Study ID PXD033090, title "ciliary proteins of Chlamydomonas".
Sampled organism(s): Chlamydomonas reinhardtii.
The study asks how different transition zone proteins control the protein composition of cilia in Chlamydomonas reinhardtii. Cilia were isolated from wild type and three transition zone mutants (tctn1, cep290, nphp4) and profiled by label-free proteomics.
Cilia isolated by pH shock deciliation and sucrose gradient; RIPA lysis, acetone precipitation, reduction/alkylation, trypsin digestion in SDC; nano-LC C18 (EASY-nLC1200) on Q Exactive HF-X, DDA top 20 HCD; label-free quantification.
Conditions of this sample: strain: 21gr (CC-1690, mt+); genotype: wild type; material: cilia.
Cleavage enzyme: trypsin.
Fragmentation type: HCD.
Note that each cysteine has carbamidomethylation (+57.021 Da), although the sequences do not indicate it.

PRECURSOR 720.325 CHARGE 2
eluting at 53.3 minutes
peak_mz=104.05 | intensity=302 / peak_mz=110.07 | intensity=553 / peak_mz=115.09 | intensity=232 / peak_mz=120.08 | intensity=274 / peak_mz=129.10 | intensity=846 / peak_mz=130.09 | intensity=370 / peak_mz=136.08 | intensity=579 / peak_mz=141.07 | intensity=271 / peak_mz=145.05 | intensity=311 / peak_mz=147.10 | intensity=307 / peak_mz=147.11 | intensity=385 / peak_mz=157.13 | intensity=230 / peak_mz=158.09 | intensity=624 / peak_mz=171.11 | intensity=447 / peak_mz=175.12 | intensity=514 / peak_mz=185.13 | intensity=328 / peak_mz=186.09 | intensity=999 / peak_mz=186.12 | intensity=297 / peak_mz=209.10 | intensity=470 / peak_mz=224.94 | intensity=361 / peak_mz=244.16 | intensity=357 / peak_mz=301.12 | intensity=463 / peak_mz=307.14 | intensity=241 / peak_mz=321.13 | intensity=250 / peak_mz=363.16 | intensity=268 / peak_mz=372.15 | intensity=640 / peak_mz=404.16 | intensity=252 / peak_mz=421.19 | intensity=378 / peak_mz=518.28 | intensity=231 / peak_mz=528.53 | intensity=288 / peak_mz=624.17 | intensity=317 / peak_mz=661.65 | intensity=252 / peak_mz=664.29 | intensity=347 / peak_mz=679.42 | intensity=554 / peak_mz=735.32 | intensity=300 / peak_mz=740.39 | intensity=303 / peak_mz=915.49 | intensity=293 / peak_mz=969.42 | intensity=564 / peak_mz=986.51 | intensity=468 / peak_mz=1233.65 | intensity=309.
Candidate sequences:
1. NADAVYAAGWNCK (secure, 99%)
Mods: only the fixed ones | Elemental formula: C62H90N18O20S | Monoisotopic mass: 1438.6299 Da | Explained intensity: 46% | Backbone bonds with an ion: 9 of 12 | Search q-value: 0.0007 | Source protein: EF-hand domain-containing protein (CHLRE_13g562800v5, A0A2K3CZ36) | Protein's organism: Chlamydomonas reinhardtii | Order not fixed by the main ion series: N1-A2, Y6-A7, G9-W10
Ion assignments:
peak_mz=104.05 | intensity=302 | assignment=none / peak_mz=110.07 | intensity=553 | assignment=none / peak_mz=115.09 | intensity=232 | assignment=none / peak_mz=120.08 | intensity=274 | assignment=none / peak_mz=129.10 | intensity=846 | assignment=y1-18 / peak_mz=130.09 | intensity=370 | assignment=y1-17 / peak_mz=136.08 | intensity=579 | assignment=immonium Y / peak_mz=141.07 | intensity=271 | assignment=none / peak_mz=145.05 | intensity=311 | assignment=none / peak_mz=147.10 | intensity=307 | assignment=none / peak_mz=147.11 | intensity=385 | assignment=y1 / peak_mz=157.13 | intensity=230 | assignment=none / peak_mz=158.09 | intensity=624 | assignment=a2 / peak_mz=171.11 | intensity=447 | assignment=none / peak_mz=175.12 | intensity=514 | assignment=none / peak_mz=185.13 | intensity=328 | assignment=none / peak_mz=186.09 | intensity=999 | assignment=b2 / peak_mz=186.12 | intensity=297 | assignment=none / peak_mz=209.10 | intensity=470 | assignment=none / peak_mz=224.94 | intensity=361 | assignment=none / peak_mz=244.16 | intensity=357 | assignment=none / peak_mz=301.12 | intensity=463 | assignment=b3 / peak_mz=307.14 | intensity=241 | assignment=y2 / peak_mz=321.13 | intensity=250 | assignment=none / peak_mz=363.16 | intensity=268 | assignment=YAAG internal / peak_mz=372.15 | intensity=640 | assignment=b4 / peak_mz=404.16 | intensity=252 | assignment=y3-17 / peak_mz=421.19 | intensity=378 | assignment=y3 / peak_mz=518.28 | intensity=231 | assignment=none / peak_mz=528.53 | intensity=288 | assignment=none / peak_mz=624.17 | intensity=317 | assignment=none / peak_mz=661.65 | intensity=252 | assignment=none / peak_mz=664.29 | intensity=347 | assignment=y5 / peak_mz=679.42 | intensity=554 | assignment=none / peak_mz=735.32 | intensity=300 | assignment=y6 / peak_mz=740.39 | intensity=303 | assignment=none / peak_mz=915.49 | intensity=293 | assignment=none / peak_mz=969.42 | intensity=564 | assignment=y8 / peak_mz=986.51 | intensity=468 | assignment=none / peak_mz=1233.65 | intensity=309 | assignment=none.